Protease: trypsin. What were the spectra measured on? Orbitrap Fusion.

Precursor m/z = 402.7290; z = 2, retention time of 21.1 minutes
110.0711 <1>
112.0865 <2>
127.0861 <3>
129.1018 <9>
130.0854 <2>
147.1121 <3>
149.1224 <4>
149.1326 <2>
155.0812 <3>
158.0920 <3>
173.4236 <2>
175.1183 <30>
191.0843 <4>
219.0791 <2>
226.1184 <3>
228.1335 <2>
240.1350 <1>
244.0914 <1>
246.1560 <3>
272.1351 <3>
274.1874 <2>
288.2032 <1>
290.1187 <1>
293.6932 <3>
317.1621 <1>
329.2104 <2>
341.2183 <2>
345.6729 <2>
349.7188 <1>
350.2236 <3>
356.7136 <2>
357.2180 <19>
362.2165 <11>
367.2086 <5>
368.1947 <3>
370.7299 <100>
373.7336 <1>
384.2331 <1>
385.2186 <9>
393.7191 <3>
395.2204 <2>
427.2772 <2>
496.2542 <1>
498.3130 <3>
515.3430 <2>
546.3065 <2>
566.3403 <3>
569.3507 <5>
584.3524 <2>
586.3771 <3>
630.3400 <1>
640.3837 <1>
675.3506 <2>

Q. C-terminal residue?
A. Arginine, i.e. R.

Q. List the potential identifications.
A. M(ox)AAALRR (prob. 0.98)

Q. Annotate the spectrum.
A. {"y1": 175.1183, "y4": 515.3430, "y5": 586.3771, "y5^2": 293.6932, "y6^2": 329.2104, "b2": 219.0791, "b3": 290.1187, "b6": 630.3400, "y1-NH3": 158.0920, "y3-NH3": 427.2772, "y4-NH3": 498.3130, "y5-NH3": 569.3507, "y6-NH3": 640.3837, "b2-CH4SO": 155.0812, "b3-CH4SO": 226.1184, "b6-CH4SO": 566.3403, "a2": 191.0843, "parent-CH4SO^2": 370.7299, "parent-H2O^2": 393.7191, "immonium R-NH3": 112.0865}